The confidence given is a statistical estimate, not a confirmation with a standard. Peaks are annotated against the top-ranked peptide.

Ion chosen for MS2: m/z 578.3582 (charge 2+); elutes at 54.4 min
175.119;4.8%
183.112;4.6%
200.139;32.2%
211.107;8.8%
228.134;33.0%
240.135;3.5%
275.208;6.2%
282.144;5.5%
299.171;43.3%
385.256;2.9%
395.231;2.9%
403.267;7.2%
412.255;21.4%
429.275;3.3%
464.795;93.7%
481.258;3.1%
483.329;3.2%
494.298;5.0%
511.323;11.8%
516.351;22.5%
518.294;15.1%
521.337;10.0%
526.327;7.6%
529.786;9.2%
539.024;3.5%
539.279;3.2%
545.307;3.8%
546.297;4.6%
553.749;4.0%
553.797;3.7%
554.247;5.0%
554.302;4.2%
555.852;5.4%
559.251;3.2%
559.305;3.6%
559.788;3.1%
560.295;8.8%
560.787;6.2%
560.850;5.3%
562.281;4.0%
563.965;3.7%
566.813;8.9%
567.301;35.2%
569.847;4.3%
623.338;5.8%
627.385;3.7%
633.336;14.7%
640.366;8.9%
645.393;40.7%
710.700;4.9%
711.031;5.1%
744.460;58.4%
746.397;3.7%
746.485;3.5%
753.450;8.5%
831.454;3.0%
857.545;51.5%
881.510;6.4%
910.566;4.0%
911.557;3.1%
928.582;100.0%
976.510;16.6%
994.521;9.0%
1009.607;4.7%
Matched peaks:
  275.21 y2 +KK
  403.27 y3 +Q
  516.35 y4 +I
  645.39 y5 +E
  744.46 y6 +V
  857.55 y7 +L
  429.28 y7^2
  928.58 y8 +A
  464.80 y8^2
  521.34 y9^2 +I
  228.13 b2 +NI
  299.17 b3 +A
  412.26 b4 +L
  511.32 b5 +V
  640.37 b6 +E
  753.45 b7 +I
  881.51 b8 +Q
  1009.61 b9 +K
  385.26 y3-H2O
  627.39 y5-H2O
  910.57 y8-H2O
  911.56 y8-NH3
  211.11 b2-NH3
  282.14 b3-NH3
  395.23 b4-NH3
  494.30 b5-NH3
  623.34 b6-NH3
  200.14 a2
  483.33 a5
  569.85 parent-NH3^2
Candidates:
#1 NIALVEIQKK [almost certain]
Elemental formula: C52H94N14O15; Calculated monoisotopic mass: 1154.7023 Da; Precursor mass error: -0.4 ppm; Share of listed intensity explained: 73%; Backbone bonds with an ion: 9 of 9; Measured neutral mass: 1154.702 Da

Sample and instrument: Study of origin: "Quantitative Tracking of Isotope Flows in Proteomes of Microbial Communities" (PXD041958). Recorded for this sample: organism: acid mine drainage microbial community; material: biofilm; time: time point 0; setting: laboratory bioreactor, 40 °C, aerobic. Peptides were generated by digestion with trypsin. Instrument = LTQ Orbitrap Velos; fragmentation = CID.